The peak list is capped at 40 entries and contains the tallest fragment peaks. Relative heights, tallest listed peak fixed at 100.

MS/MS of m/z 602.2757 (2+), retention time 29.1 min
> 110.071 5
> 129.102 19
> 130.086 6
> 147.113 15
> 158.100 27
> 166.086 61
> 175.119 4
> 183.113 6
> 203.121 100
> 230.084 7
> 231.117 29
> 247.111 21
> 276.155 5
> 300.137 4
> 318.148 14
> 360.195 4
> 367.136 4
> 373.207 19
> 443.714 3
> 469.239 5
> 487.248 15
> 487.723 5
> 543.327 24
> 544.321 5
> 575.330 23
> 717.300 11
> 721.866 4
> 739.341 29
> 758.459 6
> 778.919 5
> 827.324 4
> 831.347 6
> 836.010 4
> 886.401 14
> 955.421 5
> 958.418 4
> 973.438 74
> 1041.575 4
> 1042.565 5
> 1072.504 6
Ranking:
  MVSFHDNPEK, probability 99%
Modifications: none; Theoretical neutral mass: 1202.5390 Da; Mass error: -1.8 ppm; Share of listed intensity explained: 64%; Bonds covered: 8 of 9; Species: Homo sapiens; Order taken from the database: H5-D6
What each peak is: Imm-H 110.07; y1-H2O 129.10; y1-NH3 130.09; y1 147.11; a2 203.12; b2 231.12; y2 276.16; b3-H2O 300.14; b3 318.15; int(HDN) 367.14; y3 373.21; y7++ 443.71; y4-H2O 469.24; y4 487.25; b6 717.30; y6 739.34; b7 831.35; y7 886.40; y8-H2O 955.42; y8 973.44; y9 1072.50

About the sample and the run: Species: Homo sapiens. Fragmentation was carried out by HCD.